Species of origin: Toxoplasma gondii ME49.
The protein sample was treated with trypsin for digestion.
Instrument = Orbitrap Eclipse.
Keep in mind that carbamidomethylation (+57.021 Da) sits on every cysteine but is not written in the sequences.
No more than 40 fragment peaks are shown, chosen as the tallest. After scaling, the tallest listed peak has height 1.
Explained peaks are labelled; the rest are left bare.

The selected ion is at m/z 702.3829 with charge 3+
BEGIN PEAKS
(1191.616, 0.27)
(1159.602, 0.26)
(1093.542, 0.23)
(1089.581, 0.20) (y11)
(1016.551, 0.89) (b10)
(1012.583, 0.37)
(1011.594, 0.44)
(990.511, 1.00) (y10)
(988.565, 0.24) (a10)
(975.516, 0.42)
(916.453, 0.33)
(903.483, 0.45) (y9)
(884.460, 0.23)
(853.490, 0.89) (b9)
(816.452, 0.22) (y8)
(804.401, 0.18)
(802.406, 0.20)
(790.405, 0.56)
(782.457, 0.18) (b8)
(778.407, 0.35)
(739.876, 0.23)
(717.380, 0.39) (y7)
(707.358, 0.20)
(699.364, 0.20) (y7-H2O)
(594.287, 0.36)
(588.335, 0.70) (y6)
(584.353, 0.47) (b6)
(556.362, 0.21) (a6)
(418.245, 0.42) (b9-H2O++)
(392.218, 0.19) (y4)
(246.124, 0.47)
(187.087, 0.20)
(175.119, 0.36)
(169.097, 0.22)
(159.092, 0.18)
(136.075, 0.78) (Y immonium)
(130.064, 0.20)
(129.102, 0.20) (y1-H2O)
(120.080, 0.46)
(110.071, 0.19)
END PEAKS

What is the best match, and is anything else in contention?
RGGISIPTAYVSSVEPVSASK - almost certain

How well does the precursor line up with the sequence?
The calculated m/z equals 702.3794; accordingly, the error equals +5.0 ppm.

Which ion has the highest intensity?
The peak at m/z 990.511 is the ion y10, which here means the last 10 residues (SSVEPVSASK), charge 1+.

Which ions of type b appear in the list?
b6, b8, b9 and b10.